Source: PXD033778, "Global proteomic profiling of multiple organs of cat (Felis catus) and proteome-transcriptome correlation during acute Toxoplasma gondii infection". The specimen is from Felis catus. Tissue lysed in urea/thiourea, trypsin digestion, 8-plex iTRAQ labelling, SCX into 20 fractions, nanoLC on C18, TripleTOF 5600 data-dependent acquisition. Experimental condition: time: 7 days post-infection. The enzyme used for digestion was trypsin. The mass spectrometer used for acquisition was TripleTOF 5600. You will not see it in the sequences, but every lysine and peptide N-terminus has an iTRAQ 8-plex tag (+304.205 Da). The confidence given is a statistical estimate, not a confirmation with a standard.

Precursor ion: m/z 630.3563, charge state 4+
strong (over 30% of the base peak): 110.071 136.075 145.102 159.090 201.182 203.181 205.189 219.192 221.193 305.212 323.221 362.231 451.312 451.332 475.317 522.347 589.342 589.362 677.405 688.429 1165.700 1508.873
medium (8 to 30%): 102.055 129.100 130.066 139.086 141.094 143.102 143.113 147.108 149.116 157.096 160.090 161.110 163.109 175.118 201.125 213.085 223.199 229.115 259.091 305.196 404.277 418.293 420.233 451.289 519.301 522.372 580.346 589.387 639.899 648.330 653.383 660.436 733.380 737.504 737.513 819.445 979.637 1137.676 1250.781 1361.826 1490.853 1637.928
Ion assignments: y1 (451.312) | y2 (522.347) | y3 (653.383) | b1 (737.513) | b3 (979.637) | b5 (1165.700) | b6++ (639.899) | b8 (1508.873) | b9 (1637.928) | y10-NH3++ (733.380) | b7-H2O (1361.826) | b8-H2O (1490.853) | immonium E (102.055) | cleaved tag (305.212)
Candidate peptides:
1) KLEGELTEEVEMAK, near certain, 99%
PTMs: only the fixed ones
Formula: C89[13C]21H188N25[15N]3O35S
Explained intensity: 22%
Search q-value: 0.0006
Protein match: Structural maintenance of chromosomes protein (SMC1A, A0ABI7W7H7)
Taxon: Felis catus
Residues whose order the peaks leave open: L2-E3, G4-E5, T7-E8, V10-E11